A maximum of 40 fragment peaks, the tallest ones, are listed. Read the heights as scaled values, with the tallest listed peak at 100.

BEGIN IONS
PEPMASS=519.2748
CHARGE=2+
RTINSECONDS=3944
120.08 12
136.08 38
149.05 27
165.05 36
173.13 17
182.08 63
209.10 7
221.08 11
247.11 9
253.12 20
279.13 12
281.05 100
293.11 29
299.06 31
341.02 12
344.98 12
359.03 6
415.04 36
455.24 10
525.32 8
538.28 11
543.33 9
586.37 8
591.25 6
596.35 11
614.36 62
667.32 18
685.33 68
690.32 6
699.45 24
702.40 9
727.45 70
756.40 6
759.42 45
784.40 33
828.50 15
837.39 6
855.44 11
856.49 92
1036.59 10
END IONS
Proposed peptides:
#1 VIRDFAGPY, 0.90
Modified residues: none
Formula: C49H72N12O13
Bond coverage: 3 of 8
Protein: Transmembrane protein 222 (TMEM222, Q9H0R3)
Species: Homo sapiens
Marked peaks: {"120.08": "Imm-F", "136.08": "Imm-Y", "182.08": "y1", "279.13": "y2", "702.40": "b6", "759.42": "b7"}
Probably co-isolated: HAFVTEVAY/2 at m/z 518.76, with b2 209.10, y2 253.12, b4 455.24, b6 685.33, b7 784.40, b8 855.44

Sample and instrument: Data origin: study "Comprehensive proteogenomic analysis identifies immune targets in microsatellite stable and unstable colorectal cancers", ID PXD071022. The sample material stems from Homo sapiens. The sample: material: primary tumor tissue (colon); clinical group: colorectal adenocarcinoma; extract: HLA class I peptides (W6/32 immunoprecipitation). Measurement was carried out with no protease digestion. Acquisition instrument: Orbitrap Ascend.